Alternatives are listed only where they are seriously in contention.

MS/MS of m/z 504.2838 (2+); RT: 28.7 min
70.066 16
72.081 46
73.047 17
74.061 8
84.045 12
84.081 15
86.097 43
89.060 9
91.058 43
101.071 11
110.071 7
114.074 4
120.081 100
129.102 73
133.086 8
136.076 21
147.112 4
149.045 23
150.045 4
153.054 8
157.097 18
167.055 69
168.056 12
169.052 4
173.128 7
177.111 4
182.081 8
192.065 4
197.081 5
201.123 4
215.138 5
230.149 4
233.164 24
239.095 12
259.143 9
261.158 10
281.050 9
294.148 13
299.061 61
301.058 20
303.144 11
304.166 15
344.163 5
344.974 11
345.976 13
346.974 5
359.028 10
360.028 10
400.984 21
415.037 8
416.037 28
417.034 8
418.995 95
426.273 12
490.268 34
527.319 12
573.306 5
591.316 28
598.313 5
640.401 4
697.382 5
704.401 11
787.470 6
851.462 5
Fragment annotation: y1 +K (147.112), y2 +M(ox) (294.148), y4 +PV (490.268), y5 +T (591.316), y6 +L (704.401), y7 +F (851.462), b2 +GV (157.097), b3 +F (304.166), y2-CH4SO (230.149), y4-CH4SO (426.273), y5-CH4SO (527.319), y5-H2O (573.306), y6-CH4SO (640.401), y7-CH4SO (787.470), a2 (129.102), internal-PVM(ox) (344.163), Imm-P (70.066), Imm-V (72.081), Imm-T (74.061), Imm-K-NH3 (84.081), Imm-L/I (86.097), Imm-F (120.081)
Interpretation: GVFLTPVM(ox)K [0.99]
Error: +0.9 ppm; Backbone bonds with an ion: 6 of 8; Protein: HERV-H LTR-associating protein 2 (HHLA2, Q9UM44); Position in protein: 139-147; Taxon: Homo sapiens; Measured neutral mass: 1006.553 Da; Residues whose order the peaks leave open: G1-V2, P6-V7

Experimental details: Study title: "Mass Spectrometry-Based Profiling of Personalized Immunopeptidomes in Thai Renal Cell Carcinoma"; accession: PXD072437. The biological material was derived from Homo sapiens. Conditions of this sample: material: kidney tumour tissue; clinical group: renal cell carcinoma; extract: HLA class I immunopeptides (W6/32 immunoprecipitation); fraction: 4. No protease was added before measurement. For these measurements the instrument was Q Exactive HF.